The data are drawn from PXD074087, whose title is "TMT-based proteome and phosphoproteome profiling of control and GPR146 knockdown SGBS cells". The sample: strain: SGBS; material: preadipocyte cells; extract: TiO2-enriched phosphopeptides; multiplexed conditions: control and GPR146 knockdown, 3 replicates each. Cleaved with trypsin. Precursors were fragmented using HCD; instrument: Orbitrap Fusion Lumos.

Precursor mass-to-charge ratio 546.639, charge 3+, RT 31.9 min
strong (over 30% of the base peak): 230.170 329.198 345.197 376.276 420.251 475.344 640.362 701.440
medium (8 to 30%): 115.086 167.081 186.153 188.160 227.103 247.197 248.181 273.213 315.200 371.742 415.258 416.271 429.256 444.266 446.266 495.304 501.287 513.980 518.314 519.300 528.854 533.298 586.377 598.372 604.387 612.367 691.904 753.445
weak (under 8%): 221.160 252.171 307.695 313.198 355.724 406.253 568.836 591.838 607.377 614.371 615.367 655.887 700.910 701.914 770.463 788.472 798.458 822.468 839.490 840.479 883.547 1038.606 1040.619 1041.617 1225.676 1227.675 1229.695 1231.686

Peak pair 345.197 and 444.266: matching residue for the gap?
The gap amounts to 99.069; the matching residue is valine (V) at residue mass 99.068.

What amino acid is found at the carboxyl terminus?
Lysine, K.

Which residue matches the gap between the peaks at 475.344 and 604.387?
Observed 129.043, residue mass 129.043, matched to glutamate (E).

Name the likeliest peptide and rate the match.
(+229.16)-DVGRLS(+79.97)PEVK(+229.16) (confidence 99%)

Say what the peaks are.
230.17 (whole tag); 329.20 (b4(2+)); 420.25 (b6-98(2+)); 376.28 (y1); 475.34 (y2); 345.20 (b1); 701.44 (y4); 640.36 (b4-17); 501.29 (b3); 604.39 (y3); 444.27 (b2); 598.37 (y9-98(2+)); 586.38 (y3-18); 513.98 (precursor-98(3+)); 416.27 (a2); 753.45 (b5-17); 533.30 (b8-98(2+)); 227.10 (int. PE); 313.20 (int. VGR); 883.55 (y6-98); 839.49 (b6-98)

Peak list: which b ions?
b1, b2, b3 and b4.

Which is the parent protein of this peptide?
Tuberin (TSC2, P49815), residues 1406 to 1415.

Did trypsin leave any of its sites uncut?
The enzyme failed to cut after R4, giving a count of 1.

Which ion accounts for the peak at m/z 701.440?
The annotation at m/z 701.440 is y4, which stands for the last 4 residues (PEVK), charge 1+.